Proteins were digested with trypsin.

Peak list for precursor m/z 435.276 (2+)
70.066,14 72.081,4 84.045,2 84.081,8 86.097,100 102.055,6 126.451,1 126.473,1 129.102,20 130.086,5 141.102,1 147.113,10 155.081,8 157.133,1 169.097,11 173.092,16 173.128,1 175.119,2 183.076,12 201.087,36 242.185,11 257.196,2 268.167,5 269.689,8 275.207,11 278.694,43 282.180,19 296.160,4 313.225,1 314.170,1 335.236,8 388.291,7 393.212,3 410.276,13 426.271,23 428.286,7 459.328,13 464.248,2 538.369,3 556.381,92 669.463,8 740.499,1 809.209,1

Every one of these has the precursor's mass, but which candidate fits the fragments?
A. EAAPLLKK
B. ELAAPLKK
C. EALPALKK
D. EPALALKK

(C)

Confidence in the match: firm
Peaks accounted for:
mz,ion
147.113,y1
275.207,y2
388.291,y3
459.328,y4
556.381,y5
278.694,y5(2+)
669.463,y6
335.236,y6(2+)
740.499,y7
201.087,b2
314.170,b3
129.102,y1-H2O
130.086,y1-NH3
257.196,y2-H2O
183.076,b2-H2O
296.160,b3-H2O
393.212,b4-H2O
464.248,b5-H2O
102.055,a1
173.092,a2
426.271,p-H2O(2+)
141.102,int. PA-CO
169.097,int. PA
242.185,int. LK
282.180,int. ALP
313.225,int. ALK
410.276,int. PALK
70.066,immonium P
84.045,immonium E-H2O
84.081,immonium K-NH3
86.097,immonium L/I